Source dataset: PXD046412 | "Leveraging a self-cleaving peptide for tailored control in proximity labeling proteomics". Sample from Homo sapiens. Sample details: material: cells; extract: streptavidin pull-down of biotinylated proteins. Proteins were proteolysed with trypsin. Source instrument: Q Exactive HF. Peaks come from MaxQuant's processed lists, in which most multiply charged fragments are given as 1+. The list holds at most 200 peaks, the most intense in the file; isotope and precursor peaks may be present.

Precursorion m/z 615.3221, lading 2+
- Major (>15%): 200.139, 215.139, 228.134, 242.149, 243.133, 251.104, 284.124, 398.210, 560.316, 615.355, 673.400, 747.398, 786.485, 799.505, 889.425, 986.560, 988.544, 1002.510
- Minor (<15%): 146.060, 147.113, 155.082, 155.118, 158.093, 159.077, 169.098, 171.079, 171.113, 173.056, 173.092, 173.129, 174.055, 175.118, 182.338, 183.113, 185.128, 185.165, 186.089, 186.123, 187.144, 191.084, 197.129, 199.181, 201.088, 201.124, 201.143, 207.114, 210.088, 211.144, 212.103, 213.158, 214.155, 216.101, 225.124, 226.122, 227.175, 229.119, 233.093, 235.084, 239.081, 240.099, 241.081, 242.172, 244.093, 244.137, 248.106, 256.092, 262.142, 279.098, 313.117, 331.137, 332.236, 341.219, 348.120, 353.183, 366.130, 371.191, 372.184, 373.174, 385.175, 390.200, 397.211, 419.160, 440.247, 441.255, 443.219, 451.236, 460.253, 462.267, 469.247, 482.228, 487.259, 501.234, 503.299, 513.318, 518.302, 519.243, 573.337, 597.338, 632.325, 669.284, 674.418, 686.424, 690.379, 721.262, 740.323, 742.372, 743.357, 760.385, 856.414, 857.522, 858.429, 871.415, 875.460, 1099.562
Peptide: NLIEQLEQDK
Assignment confidence: very strong
Elemental formula: C52H88N14O20
Calculated mass: 1228.6299 Da
Error: -0.2 ppm
Share of listed intensity explained: 26%
Backbone bonds with an ion: 8 of 9
Protein: Golgin subfamily A member 4 (GOLGA4, Q13439)
Location: 353-362
Species: Homo sapiens
Precursor neutral mass: 1228.630 Da
Order not fixed by the main ion series: N1-L2
Peak annotations: y1 +K at 147.113, y2 +D at 262.142, y3 +Q at 390.200, y4 +E at 519.243, y5 +L at 632.325, y6 +Q at 760.385, y7 +E at 889.425, y8 +I at 1002.510, b2 +NL at 228.134, b3 +I at 341.219, y3-H2O at 372.184, y3-NH3 at 373.174, y4-H2O at 501.234, y6-H2O at 742.372, y6-NH3 at 743.357, y7-H2O at 871.415, a2 at 200.139, int IEQ-H2O at 353.183, int IEQ at 371.191, a2 isotope at 201.143